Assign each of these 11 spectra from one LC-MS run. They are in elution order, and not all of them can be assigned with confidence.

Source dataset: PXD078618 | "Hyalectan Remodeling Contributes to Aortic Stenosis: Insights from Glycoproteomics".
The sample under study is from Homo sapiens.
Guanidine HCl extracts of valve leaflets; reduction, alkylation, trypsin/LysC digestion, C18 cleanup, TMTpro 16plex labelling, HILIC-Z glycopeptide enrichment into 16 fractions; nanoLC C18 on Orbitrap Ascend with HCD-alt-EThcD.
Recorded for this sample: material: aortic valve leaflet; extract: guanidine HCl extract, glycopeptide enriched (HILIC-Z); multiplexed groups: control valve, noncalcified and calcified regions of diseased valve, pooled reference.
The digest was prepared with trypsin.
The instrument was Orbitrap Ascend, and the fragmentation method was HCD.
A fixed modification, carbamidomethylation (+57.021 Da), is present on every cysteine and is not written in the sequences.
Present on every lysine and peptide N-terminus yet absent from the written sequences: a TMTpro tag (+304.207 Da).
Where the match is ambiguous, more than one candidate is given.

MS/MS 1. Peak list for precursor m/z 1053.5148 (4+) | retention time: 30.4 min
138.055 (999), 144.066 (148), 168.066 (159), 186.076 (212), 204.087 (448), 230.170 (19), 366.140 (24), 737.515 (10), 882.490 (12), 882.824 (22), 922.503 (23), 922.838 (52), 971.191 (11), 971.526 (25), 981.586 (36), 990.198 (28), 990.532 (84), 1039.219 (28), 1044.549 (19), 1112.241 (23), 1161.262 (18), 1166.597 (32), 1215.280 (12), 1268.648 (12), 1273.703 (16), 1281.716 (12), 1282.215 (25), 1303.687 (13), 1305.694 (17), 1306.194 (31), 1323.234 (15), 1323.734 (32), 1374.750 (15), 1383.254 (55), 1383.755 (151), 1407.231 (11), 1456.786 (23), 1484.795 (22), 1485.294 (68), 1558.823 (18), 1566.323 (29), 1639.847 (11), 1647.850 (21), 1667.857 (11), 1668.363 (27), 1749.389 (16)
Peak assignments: none made
Suggested sequence: none found

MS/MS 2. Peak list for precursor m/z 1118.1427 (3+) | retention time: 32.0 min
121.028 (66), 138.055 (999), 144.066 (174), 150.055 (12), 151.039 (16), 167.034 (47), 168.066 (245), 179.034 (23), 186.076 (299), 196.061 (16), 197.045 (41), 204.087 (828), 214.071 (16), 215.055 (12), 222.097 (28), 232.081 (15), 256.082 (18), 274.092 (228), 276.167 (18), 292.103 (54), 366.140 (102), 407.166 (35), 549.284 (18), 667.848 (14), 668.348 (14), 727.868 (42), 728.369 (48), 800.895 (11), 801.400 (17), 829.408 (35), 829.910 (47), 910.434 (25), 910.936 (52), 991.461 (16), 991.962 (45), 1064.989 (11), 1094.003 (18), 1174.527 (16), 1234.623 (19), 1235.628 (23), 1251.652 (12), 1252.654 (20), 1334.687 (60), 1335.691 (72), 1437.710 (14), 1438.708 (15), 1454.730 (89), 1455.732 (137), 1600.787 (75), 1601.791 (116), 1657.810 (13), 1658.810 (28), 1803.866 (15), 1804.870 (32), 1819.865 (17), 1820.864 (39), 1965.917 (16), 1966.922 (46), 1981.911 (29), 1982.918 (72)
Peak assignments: 276.167 -> y2; 549.284 -> b2; 138.055 -> HexNAc fragment; 144.066 -> HexNAc fragment; 168.066 -> HexNAc-2H2O; 186.076 -> HexNAc-H2O; 204.087 -> HexNAc; 274.092 -> NeuAc-H2O; 292.103 -> NeuAc; 366.140 -> HexHexNAc; 727.868 -> Y1^2; 800.895 -> Y1+Fuc^2; 829.408 -> Y2^2; 910.434 -> Y3^2; 991.461 -> Y4^2; 1251.652 -> Y0; 1454.730 -> Y1; 1600.787 -> Y1+Fuc; 1657.810 -> Y2; 1803.866 -> Y2+Fuc; 1819.865 -> Y3; 1981.911 -> Y4; 728.369 -> Y1^2 M+1; 801.400 -> Y1+Fuc^2 M+1; 829.910 -> Y2^2 M+1; 910.936 -> Y3^2 M+1; 1455.732 -> Y1 M+1; 1601.791 -> Y1+Fuc M+1; 1804.870 -> Y2+Fuc M+1
Suggested sequence: EDALN[+2100.7615]ETR
Estimated confidence: fairly confident
Mods: an N-glycan of composition HexNAc5Hex4Fuc1NeuAc1 on N5 | Formula: C126[13C]7H219N19[15N]2O77 | Bond coverage: 2 of 7 | Species: Homo sapiens

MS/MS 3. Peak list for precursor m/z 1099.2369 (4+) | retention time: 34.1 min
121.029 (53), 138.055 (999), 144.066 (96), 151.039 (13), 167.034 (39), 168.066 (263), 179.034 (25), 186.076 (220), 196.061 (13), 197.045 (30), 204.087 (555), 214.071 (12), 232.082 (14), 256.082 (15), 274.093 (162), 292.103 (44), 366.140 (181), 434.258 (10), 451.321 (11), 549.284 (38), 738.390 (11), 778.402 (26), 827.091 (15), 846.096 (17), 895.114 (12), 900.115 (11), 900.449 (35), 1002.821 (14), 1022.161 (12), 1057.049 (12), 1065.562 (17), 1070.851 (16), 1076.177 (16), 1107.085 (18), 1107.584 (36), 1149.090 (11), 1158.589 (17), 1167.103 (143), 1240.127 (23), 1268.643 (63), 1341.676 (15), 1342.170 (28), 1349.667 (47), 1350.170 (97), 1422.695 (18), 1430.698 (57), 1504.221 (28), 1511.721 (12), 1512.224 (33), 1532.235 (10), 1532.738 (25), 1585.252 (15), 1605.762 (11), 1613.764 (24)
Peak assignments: 451.321 -> y1; 434.258 -> b1; 549.284 -> b2; 138.055 -> HexNAc fragment; 144.066 -> HexNAc fragment; 168.066 -> HexNAc-2H2O; 186.076 -> HexNAc-H2O; 204.087 -> HexNAc; 274.093 -> NeuAc-H2O; 292.103 -> NeuAc; 366.140 -> HexHexNAc; 778.402 -> Y1^3; 827.091 -> Y1+Fuc^3; 846.096 -> Y2^3; 900.115 -> Y3^3; 1065.562 -> Y0^2; 1167.103 -> Y1^2; 1240.127 -> Y1+Fuc^2; 1268.643 -> Y2^2; 1341.676 -> Y2+Fuc^2; 1349.667 -> Y3^2; 1430.698 -> Y4^2; 1511.721 -> Y5^2; 900.449 -> Y3^3 M+1; 1342.170 -> Y2+Fuc^2 M+1; 1350.170 -> Y3^2 M+1; 1512.224 -> Y5^2 M+1
Suggested sequence: EDALN[+2262.8143]ETRESETK via the M+1 peak
Estimated confidence: fairly confident
Mods: an N-glycan of composition HexNAc5Hex5Fuc1NeuAc1 on N5 | Formula: C163[13C]14H292N26[15N]4O96 | Bond coverage: 3 of 12 | Species: Homo sapiens

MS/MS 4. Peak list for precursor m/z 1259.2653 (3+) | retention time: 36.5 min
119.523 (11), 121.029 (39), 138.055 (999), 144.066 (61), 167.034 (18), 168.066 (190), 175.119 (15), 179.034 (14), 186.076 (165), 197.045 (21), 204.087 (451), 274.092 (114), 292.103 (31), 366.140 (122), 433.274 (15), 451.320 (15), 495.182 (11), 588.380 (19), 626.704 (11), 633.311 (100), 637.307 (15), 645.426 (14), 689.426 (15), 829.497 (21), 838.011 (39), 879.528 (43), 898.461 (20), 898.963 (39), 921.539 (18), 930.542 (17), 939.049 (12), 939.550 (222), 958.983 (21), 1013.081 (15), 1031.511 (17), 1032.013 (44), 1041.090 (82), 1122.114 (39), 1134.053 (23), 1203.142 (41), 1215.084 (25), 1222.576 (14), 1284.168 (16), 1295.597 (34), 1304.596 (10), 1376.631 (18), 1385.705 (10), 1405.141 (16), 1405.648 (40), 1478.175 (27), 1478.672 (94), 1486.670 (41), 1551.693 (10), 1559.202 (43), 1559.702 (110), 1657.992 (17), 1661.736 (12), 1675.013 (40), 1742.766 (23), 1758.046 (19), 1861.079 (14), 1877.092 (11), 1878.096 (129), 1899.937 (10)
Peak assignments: 451.320 -> y1; 588.380 -> y2; 689.426 -> y3; 433.274 -> b1; 645.426 -> b3; 138.055 -> HexNAc fragment; 144.066 -> HexNAc fragment; 168.066 -> HexNAc-2H2O; 186.076 -> HexNAc-H2O; 204.087 -> HexNAc; 274.092 -> NeuAc-H2O; 292.103 -> NeuAc; 366.140 -> HexHexNAc; 626.704 -> Y1^3; 838.011 -> Y0^2; 939.550 -> Y1^2; 1041.090 -> Y2^2; 1122.114 -> Y3^2; 1203.142 -> Y4^2; 1284.168 -> Y5^2; 1675.013 -> Y0; 1878.096 -> Y1
Suggested sequence: QVIQNVTHK carrying about 2101 Da of N-glycan of unsettled composition
Estimated confidence: fairly confident

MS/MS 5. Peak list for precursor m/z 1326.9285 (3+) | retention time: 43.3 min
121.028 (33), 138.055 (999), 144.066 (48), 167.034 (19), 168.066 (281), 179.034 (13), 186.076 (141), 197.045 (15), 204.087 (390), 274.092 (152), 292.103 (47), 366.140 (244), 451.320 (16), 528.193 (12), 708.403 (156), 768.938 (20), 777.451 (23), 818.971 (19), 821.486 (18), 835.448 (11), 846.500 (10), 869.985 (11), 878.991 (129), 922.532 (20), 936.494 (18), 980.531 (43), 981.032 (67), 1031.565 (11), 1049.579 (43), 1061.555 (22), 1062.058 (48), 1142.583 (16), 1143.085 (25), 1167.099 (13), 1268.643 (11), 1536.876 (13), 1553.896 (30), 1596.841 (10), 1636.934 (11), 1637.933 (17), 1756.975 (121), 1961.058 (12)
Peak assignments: 451.320 -> y1; 708.403 -> y3; 821.486 -> y4; 922.532 -> y5; 846.500 -> b6; 138.055 -> HexNAc fragment; 144.066 -> HexNAc fragment; 168.066 -> HexNAc-2H2O; 186.076 -> HexNAc-H2O; 204.087 -> HexNAc; 274.092 -> NeuAc-H2O; 292.103 -> NeuAc; 366.140 -> HexHexNAc; 528.193 -> Hex2HexNAc; 777.451 -> Y0^2; 878.991 -> Y1^2; 980.531 -> Y2^2; 1061.555 -> Y3^2; 1142.583 -> Y4^2; 1553.896 -> Y0; 1756.975 -> Y1; 981.032 -> Y2^2 M+1; 1062.058 -> Y3^2 M+1; 1143.085 -> Y4^2 M+1
Suggested sequence: GGNVTLPCK with an N-glycan of about 2425 Da, composition not settled
Estimated confidence: fairly confident

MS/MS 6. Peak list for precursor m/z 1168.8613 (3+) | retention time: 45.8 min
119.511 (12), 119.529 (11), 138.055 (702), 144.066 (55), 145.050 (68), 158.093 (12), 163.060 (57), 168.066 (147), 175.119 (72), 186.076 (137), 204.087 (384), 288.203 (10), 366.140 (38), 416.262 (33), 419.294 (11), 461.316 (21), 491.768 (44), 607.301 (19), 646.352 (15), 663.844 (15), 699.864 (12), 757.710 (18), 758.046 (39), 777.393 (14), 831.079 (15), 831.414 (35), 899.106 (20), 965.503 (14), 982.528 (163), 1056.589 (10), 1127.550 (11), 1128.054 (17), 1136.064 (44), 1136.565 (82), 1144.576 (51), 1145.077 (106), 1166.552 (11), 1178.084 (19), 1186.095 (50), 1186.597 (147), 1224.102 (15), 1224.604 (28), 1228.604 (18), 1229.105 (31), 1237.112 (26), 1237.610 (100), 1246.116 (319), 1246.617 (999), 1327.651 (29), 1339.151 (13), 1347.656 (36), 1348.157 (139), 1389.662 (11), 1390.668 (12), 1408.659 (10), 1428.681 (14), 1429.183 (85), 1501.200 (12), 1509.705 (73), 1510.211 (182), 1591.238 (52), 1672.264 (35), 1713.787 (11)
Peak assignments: 175.119 -> y1; 288.203 -> y2; 416.262 -> y3; 646.352 -> y5; 777.393 -> y6; 461.316 -> b1; 982.528 -> b6; 491.768 -> b6^2; 607.301 -> b8^2; 663.844 -> b9^2; 158.093 -> y1-NH3; 965.503 -> b6-NH3; 138.055 -> HexNAc fragment; 144.066 -> HexNAc fragment; 168.066 -> HexNAc-2H2O; 186.076 -> HexNAc-H2O; 204.087 -> HexNAc; 366.140 -> HexHexNAc; 831.079 -> Y1^3; 1144.576 -> Y0^2; 1246.116 -> Y1^2; 1347.656 -> Y2^2; 1428.681 -> Y3^2; 1509.705 -> Y4^2; 831.414 -> Y1^3 M+1; 1145.077 -> Y0^2 M+1; 1510.211 -> Y4^2 M+1
Suggested sequence: RGTFTDCALAN[+1216.4229]MTEQIR
Estimated confidence: fairly confident
Mods: an N-glycan of composition HexNAc2Hex5 on N11 | Formula: C135[13C]7H235N29[15N]2O66S2 | Bond coverage: 9 of 16 | Species: Homo sapiens

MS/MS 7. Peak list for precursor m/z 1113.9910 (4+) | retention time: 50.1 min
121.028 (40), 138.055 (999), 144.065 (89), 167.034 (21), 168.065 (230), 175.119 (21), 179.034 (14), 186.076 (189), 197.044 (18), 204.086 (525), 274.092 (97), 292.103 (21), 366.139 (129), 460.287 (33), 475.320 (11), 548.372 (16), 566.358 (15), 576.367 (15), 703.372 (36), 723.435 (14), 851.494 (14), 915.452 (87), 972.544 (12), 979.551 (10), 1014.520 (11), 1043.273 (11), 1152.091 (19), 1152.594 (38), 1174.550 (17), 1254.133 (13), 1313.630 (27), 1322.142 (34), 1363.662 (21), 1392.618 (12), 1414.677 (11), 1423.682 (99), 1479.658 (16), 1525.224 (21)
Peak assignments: 175.119 -> y1; 460.287 -> y4; 703.372 -> y6; 915.452 -> y8; 1014.520 -> y9; 1174.550 -> y10; 1392.618 -> y12; 1479.658 -> y13; 475.320 -> b2; 576.367 -> b3; 723.435 -> b4; 851.494 -> b5; 979.551 -> b6; 548.372 -> a3; 138.055 -> HexNAc fragment; 144.065 -> HexNAc fragment; 168.065 -> HexNAc-2H2O; 186.076 -> HexNAc-H2O; 204.086 -> HexNAc; 366.139 -> HexHexNAc; 1322.142 -> Y0^2; 1423.682 -> Y1^2; 1525.224 -> Y2^2
Suggested sequence: GLTFQQNASSMCVPDQDTAIR carrying about 1810 Da of N-glycan of unsettled composition
Estimated confidence: fairly confident

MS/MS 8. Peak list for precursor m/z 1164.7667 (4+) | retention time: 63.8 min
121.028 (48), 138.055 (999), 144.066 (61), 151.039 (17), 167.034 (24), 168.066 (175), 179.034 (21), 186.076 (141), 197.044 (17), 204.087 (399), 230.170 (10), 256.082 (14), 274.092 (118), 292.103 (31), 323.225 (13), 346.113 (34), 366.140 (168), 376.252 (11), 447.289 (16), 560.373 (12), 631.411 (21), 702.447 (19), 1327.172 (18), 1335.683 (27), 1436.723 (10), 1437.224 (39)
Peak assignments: none made
Suggested sequence: unassigned

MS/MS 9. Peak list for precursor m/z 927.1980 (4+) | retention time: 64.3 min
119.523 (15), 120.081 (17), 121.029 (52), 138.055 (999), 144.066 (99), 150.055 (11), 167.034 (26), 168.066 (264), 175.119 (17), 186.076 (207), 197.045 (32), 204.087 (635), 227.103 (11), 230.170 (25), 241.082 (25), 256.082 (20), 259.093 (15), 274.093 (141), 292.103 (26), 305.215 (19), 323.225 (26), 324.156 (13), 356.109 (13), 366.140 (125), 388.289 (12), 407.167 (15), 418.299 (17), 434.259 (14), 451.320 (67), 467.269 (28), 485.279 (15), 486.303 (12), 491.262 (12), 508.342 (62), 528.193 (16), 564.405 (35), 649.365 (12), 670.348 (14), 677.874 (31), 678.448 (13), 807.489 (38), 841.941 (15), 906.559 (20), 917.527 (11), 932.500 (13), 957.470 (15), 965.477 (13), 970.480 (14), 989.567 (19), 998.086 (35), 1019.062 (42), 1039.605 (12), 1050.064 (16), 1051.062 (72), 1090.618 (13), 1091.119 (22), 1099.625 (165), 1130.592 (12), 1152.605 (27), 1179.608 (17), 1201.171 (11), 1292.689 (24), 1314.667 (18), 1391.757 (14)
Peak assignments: 451.320 -> y1; 564.405 -> y2; 807.489 -> y4; 906.559 -> y5; 434.259 -> b1; 138.055 -> HexNAc fragment; 144.066 -> HexNAc fragment; 168.066 -> HexNAc-2H2O; 186.076 -> HexNAc-H2O; 204.087 -> HexNAc; 274.093 -> NeuAc-H2O; 292.103 -> NeuAc; 366.140 -> HexHexNAc; 528.193 -> Hex2HexNAc; 998.086 -> Y0^2; 1099.625 -> Y1^2; 1201.171 -> Y2^2; 305.215 -> cleaved tag
Suggested sequence: EVN[+1710.5977]DTLLVNELK
Estimated confidence: fairly confident
Mods: an N-glycan of composition HexNAc3Hex5NeuAc1 on N3 | Formula: C141[13C]14H259N21[15N]4O76 | Bond coverage: 5 of 11 | Species: Homo sapiens

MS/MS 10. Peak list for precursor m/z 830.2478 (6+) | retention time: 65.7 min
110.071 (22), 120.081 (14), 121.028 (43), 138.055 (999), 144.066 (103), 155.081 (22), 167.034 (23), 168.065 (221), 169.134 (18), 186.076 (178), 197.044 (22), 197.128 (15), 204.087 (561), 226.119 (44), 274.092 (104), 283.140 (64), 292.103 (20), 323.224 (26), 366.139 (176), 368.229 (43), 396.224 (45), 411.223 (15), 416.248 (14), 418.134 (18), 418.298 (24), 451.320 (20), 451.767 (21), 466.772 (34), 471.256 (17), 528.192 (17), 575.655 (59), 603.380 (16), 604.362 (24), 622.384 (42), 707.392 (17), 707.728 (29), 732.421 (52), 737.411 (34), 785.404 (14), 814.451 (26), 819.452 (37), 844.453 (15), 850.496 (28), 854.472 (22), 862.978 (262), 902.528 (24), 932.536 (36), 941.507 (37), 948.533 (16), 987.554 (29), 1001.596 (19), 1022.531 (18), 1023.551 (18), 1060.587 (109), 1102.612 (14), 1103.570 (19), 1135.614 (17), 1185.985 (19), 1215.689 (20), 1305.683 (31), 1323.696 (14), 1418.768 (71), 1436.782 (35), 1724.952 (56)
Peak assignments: none made
Suggested sequence: unassigned

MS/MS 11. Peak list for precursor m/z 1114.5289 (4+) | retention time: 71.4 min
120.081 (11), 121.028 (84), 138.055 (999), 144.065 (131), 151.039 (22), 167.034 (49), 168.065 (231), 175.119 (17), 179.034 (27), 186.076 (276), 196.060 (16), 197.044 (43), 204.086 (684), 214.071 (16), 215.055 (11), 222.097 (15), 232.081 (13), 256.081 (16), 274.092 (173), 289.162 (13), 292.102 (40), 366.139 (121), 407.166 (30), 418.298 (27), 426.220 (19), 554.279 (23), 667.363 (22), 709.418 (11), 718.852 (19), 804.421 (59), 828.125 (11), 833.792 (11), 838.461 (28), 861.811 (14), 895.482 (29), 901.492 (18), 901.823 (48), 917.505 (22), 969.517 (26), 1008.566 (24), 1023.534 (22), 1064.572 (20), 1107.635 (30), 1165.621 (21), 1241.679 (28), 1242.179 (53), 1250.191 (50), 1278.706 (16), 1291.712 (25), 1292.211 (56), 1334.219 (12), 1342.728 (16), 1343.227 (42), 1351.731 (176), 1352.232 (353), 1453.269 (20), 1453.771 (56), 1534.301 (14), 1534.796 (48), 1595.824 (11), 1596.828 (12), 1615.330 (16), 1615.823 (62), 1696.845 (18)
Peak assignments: 175.119 -> y1; 289.162 -> y2; 426.220 -> y3; 554.279 -> y4; 667.363 -> y5; 804.421 -> y6; 917.505 -> y7; 1064.572 -> y8; 1165.621 -> y9; 1278.706 -> y10; 969.517 -> y16^2; 418.298 -> b1; 709.418 -> b4; 838.461 -> b5; 895.482 -> b6; 1008.566 -> b7; 1107.635 -> b8; 138.055 -> HexNAc fragment; 144.065 -> HexNAc fragment; 168.065 -> HexNAc-2H2O; 186.076 -> HexNAc-H2O; 204.086 -> HexNAc; 274.092 -> NeuAc-H2O; 292.102 -> NeuAc; 366.139 -> HexHexNAc; 833.792 -> Y0^3; 901.492 -> Y1^3; 1250.191 -> Y0^2; 1351.731 -> Y1^2; 1453.269 -> Y2^2; 1534.301 -> Y3^2; 1615.330 -> Y4^2; 120.081 -> immonium F; 901.823 -> Y1^3 M+1; 1352.232 -> Y1^2 M+1; 1453.771 -> Y2^2 M+1; 1534.796 -> Y3^2 M+1; 1615.823 -> Y4^2 M+1
Suggested sequence: LGSFEGLVN[+1954.7036]LTFIHLQHNR via the M+1 peak
Estimated confidence: fairly confident
Mods: an N-glycan of composition HexNAc5Hex4NeuAc1 on N9 | Formula: C183[13C]7H302N36[15N]2O83 | Bond coverage: 17 of 18 | Species: Homo sapiens